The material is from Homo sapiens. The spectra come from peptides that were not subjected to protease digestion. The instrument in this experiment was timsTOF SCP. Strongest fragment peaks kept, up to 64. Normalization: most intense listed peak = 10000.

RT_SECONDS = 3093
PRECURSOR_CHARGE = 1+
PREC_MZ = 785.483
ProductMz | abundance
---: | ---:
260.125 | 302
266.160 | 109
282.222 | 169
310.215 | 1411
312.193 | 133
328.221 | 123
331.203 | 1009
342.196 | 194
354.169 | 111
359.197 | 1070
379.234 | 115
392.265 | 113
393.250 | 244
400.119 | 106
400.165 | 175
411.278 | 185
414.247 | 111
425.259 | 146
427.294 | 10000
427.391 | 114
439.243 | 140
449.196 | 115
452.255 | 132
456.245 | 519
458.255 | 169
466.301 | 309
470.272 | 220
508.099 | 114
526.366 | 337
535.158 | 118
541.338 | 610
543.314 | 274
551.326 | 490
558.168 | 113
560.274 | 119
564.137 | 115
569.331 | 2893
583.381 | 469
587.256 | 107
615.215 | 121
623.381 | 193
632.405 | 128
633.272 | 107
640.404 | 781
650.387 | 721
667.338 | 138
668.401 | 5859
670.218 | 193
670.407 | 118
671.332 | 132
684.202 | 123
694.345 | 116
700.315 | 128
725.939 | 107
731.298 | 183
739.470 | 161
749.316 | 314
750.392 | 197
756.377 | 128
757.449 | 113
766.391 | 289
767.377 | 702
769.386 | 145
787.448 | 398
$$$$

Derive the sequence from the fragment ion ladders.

The neutral mass is 784.476 Da for the 1+ precursor at m/z 785.483.

y ions, from the C-terminus, starting at water plus a proton (19.018):
y? 427.294: +408.276 = an open gap
y? 526.366: +99.072 = V
y? 583.381: +57.015 = G
What is left from the last y ion to MH+: 202.10 = a gap consistent with T + T

The b series is read from the N-terminus and starts from a proton (1.007):
b? 260.125: +259.118 = a gap, perhaps C + R, or K + M, or M + Q
b? 359.197: +99.072 = V
b? 456.245: +97.048 = P
b? 569.331: +113.086 = L/I
b? 668.401: +99.070 = V
Difference between MH+ less water and the last b ion: 99.07 = V

From these steps alone: [202.10 Da]GVPLVV. Leu and Ile weigh the same, so both are written L.

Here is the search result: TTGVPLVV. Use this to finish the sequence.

TT weighs 202.095, for the gap of 202.10.
Its calculated mass is 784.469 Da, and the precursor gives 784.476.

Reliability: 0.99
Explained peaks: 427.294 -> y4+ | 526.366 -> y5+ | 583.381 -> y6+ | 260.125 -> b3+ | 359.197 -> b4+ | 456.245 -> b5+ | 569.331 -> b6+ | 668.401 -> b7+ | 551.326 -> b6-H2O+ | 650.387 -> b7-H2O+ | 331.203 -> a4+ | 541.338 -> a6+ | 640.404 -> a7+ | 310.215 -> int. VPL